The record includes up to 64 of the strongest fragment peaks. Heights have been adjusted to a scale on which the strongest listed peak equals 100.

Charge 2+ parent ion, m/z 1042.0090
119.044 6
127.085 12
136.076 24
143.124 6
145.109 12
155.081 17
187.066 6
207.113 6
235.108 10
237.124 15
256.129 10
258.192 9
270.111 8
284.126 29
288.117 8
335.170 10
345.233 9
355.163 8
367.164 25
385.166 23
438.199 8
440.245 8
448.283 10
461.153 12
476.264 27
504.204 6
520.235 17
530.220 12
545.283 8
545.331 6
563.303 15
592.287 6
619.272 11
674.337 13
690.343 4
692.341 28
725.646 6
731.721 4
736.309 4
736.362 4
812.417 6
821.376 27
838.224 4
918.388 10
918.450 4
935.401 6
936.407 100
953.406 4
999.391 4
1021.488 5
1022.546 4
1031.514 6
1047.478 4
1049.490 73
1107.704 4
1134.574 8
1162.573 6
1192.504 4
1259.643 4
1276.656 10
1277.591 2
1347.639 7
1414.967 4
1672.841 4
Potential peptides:
1) (itraq4)-ISMSEEDLLNAPGETYAV | 99%
Precursor mass error: +4.1 ppm
Intensity explained: 70%
Bond coverage: 10 of 17
Organism: Corchorus olitorius
Marked peaks: 127.085 = internal PG-CO | 136.076 = immonium Y | 145.109 = cleaved tag | 155.081 = internal PG | 207.113 = internal YA-CO | 235.108 = internal YA | 258.192 = b1 | 270.111 = internal GET-H2O | 284.126 = internal PGE | 288.117 = internal GET | 345.233 = b2 | 355.163 = internal APGE | 385.166 = internal PGET | 448.283 = a3 | 461.153 = internal SEED | 476.264 = b3 | 545.283 = b4-H2O | 563.303 = b4 | 619.272 = internal PGETYA | 674.337 = b5-H2O | 692.341 = b5 | 736.362 = y7 | 821.376 = b6 | 918.388 = b7-H2O | 936.407 = b7 | 1021.488 = a8 | 1049.490 = b8 | 1134.574 = a9 | 1162.573 = b9 | 1347.639 = b11

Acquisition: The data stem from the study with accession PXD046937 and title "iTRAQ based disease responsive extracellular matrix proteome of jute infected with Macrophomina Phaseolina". The sample was obtained from Corchorus olitorius. Sample conditions: run type: fraction series; material: seedling extracellular matrix; extract: CaCl2-extracted cell wall proteins; itraq mix: uninfected control (114), Macrophomina phaseolina infected 24 h (115), 48 h (116), 96 h (117); fraction: SCX fraction 6. Digestion was done with trypsin. Mass spectrometer: TripleTOF 6600.